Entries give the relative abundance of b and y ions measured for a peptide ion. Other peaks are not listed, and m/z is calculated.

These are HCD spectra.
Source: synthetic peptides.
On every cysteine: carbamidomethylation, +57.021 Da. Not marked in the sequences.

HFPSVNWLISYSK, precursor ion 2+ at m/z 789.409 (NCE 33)
147.11 ... 8 = y1
234.14 ... 8 = y2
285.13 ... 100 = b2
397.21 ... 5 = y3
434.71 ... 1 = b7^2+
484.24 ... 14 = y4
597.32 ... 10 = y5
647.35 ... 4 = y11^2+
682.33 ... 3 = b6
710.41 ... 7 = y6
720.88 ... 2 = y12^2+
868.41 ... 5 = b7
896.49 ... 5 = y7
981.49 ... 6 = b8
1010.53 ... 7 = y8
1094.58 ... 2 = b9
1109.60 ... 3 = y9
1196.63 ... 6 = y10
1293.68 ... 63 = y11
1440.75 ... 4 = y12

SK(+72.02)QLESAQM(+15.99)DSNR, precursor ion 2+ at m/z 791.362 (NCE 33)
175.12 ... 48 = y1
288.16 ... 100 = b2
289.16 ... 19 = y2
376.19 ... 16 = y3
416.21 ... 77 = b3
491.22 ... 13 = y4
638.26 ... 11 = y5
766.31 ... 21 = y6
837.35 ... 23 = y7
924.38 ... 49 = y8
1053.43 ... 47 = y9
1166.51 ... 40 = y10
1294.57 ... 26 = y11

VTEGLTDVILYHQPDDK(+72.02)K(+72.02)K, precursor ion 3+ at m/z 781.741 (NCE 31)
147.11 ... 100 = y1
201.12 ... 52 = b2
330.17 ... 4 = b3
347.23 ... 16 = y2
387.19 ... 55 = b4
500.27 ... 7 = b5
501.76 ... 2 = y7^2+
547.34 ... 14 = y3
570.29 ... 18 = y8^2+
601.32 ... 3 = b6
651.82 ... 8 = y9^2+
662.37 ... 16 = y4
708.36 ... 16 = y10^2+
716.35 ... 2 = b7
764.90 ... 26 = y11^2+
814.44 ... 44 = y12^2+
815.41 ... 24 = b8
871.95 ... 21 = y13^2+
874.45 ... 71 = y6
922.48 ... 62 = y14^2+
979.02 ... 14 = y15^2+
1002.51 ... 6 = y7
1007.53 ... 52 = y16^2+
1072.05 ... 40 = y17^2+
1122.57 ... 17 = y18^2+
1139.57 ... 44 = y8
1302.63 ... 22 = y9
1415.72 ... 19 = y10
1528.80 ... 5 = y11
1627.87 ... 2 = y12
1742.90 ... 1 = y13

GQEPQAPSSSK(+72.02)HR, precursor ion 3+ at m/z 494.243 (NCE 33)
186.09 ... 48 = b2
312.18 ... 7 = y2
315.13 ... 11 = b3
435.73 ... 33 = y7^2+
471.24 ... 19 = y8^2+
583.80 ... 22 = y10^2+
686.36 ... 17 = y5
773.39 ... 16 = y6
870.44 ... 100 = y7
941.48 ... 44 = y8

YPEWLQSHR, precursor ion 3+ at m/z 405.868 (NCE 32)
156.59 ... 1 = y2^2+
175.12 ... 52 = y1
200.11 ... 14 = y3^2+
261.12 ... 18 = b2
264.14 ... 2 = y4^2+
312.18 ... 31 = y2
320.68 ... 11 = y5^2+
390.17 ... 6 = b3
399.21 ... 100 = y3
413.72 ... 19 = y6^2+
478.24 ... 24 = y7^2+
526.77 ... 80 = y8^2+
527.27 ... 82 = y4
576.25 ... 9 = b4
640.35 ... 58 = y5
689.33 ... 4 = b5
826.43 ... 63 = y6
955.47 ... 18 = y7

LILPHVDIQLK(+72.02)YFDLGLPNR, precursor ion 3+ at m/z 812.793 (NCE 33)
175.12 ... 23 = y1
227.18 ... 20 = b2
289.16 ... 2 = y2
340.26 ... 3 = b3
386.21 ... 87 = y3
499.30 ... 20 = y4
515.31 ... 2 = b9^2+
556.32 ... 90 = y5
571.85 ... 2 = b10^2+
574.37 ... 5 = b5
669.40 ... 75 = y6
671.91 ... 3 = b11^2+
673.44 ... 13 = b6
784.43 ... 60 = y7
788.47 ... 20 = b7
901.55 ... 22 = b8
931.50 ... 73 = y8
1029.61 ... 43 = b9
1094.56 ... 100 = y9
1142.69 ... 51 = b10
1294.68 ... 24 = y10
1342.81 ... 22 = b11
1407.76 ... 10 = y11
1505.87 ... 5 = b12

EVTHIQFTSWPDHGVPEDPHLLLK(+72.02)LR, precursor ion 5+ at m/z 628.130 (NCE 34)
175.12 ... 6 = y1
229.12 ... 2 = b2
288.20 ... 3 = y2
467.22 ... 2 = b4
468.27 ... 1 = y11^3+
482.82 ... 28 = y7^2+
488.32 ... 13 = y3
531.35 ... 100 = y8^2+
565.99 ... 2 = y14^3+
588.86 ... 1 = y9^2+
601.40 ... 19 = y4
636.68 ... 8 = y16^3+
698.71 ... 1 = y17^3+
701.91 ... 17 = y11^2+
708.37 ... 4 = b6
714.49 ... 48 = y5
727.72 ... 1 = y18^3+
761.40 ... 1 = y19^3+
779.95 ... 4 = y13^2+
810.43 ... 1 = y20^3+
827.57 ... 63 = y6
848.48 ... 4 = y14^2+
855.44 ... 3 = b7
867.92 ... 1 = b15^2+
905.99 ... 1 = y15^2+
954.52 ... 6 = y16^2+
964.63 ... 8 = y7
1043.52 ... 1 = b9
1061.68 ... 11 = y8
1091.08 ... 1 = y18^2+
1176.71 ... 2 = y9
1402.81 ... 9 = y11
1558.90 ... 1 = y13